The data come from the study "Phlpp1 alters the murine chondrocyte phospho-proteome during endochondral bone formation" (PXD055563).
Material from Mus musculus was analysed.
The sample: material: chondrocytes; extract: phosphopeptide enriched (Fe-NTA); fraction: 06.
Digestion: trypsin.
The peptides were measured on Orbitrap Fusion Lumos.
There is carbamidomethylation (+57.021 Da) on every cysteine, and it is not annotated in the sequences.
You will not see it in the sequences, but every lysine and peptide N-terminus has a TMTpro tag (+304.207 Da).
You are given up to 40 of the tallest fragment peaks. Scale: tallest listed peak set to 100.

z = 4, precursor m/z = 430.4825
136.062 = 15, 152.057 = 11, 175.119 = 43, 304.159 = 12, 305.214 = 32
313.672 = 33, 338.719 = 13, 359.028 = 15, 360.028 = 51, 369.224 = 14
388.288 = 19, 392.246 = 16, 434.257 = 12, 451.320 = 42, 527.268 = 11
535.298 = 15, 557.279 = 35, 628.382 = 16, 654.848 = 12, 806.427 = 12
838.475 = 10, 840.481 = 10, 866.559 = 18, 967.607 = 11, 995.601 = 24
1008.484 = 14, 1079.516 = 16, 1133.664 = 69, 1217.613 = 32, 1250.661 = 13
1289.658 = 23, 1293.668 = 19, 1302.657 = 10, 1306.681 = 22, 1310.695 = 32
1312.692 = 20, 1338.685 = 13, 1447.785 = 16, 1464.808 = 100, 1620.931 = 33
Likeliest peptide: EKEPS[+79.9663]RER
Estimated probability: 0.99
Modified residues: phosphorylation on S5 | Error: -0.0 ppm | Share of listed intensity explained: 20% | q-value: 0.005 | Protein match: THO complex subunit 2 (Thoc2, B1AZI6) | Residues: 1360-1367
Fragment matches: y1 = 175.119, y2 = 304.159, cleaved tag = 305.214, y5-H3PO4 2+ = 313.672, b1 = 434.257, b2 = 866.559, a3 = 967.607, b3 = 995.601